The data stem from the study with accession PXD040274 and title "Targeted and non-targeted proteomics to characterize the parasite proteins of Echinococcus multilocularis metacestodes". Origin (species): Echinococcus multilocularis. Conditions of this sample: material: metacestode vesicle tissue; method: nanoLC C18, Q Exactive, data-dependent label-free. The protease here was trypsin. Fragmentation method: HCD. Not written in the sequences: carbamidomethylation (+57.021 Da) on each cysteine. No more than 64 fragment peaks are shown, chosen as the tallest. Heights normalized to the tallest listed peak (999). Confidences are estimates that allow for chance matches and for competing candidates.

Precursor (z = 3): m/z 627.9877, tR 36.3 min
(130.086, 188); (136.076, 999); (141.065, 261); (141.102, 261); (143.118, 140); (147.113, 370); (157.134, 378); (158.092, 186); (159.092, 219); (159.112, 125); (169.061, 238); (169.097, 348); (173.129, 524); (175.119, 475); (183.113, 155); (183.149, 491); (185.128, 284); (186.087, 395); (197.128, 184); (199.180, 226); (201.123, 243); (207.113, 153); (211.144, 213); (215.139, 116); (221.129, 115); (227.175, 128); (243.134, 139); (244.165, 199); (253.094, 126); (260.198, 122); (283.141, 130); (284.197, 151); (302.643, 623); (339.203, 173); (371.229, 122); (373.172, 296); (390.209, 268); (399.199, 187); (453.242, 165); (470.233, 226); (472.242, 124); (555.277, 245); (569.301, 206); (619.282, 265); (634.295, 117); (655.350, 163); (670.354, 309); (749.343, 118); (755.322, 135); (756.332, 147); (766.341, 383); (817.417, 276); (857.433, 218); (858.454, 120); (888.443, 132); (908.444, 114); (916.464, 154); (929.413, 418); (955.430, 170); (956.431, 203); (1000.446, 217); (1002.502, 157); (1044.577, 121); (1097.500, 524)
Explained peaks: 175.119 y1; 390.209 y3; 619.282 y5; 766.341 y6; 929.413 y7; 1000.446 y8; 1097.500 y9; 373.172 b4; 472.242 b5; 158.092 y1-NH3; 169.097 b2-H2O; 159.112 a2; 284.197 int AVI; 136.076 imm Y
Suggested sequence: VSDAVITVPAYFNDSQR [90%]
PTMs: none
Backbone bonds with an ion: 9 of 16
Protein match: Heat shock 70 kDa protein 4 (EmuJ_001085100, A0A068YLP5)
Taxon: Echinococcus multilocularis
Probably mixed in: ANPIQNLQNAFTVAHDK/3 at m/z 627.66, with 147.113 y1; 186.087 b2; 283.141 b3; 399.199 y3; 470.233 y4; 569.301 y5; 670.354 y6; 817.417 y7; 1002.502 y9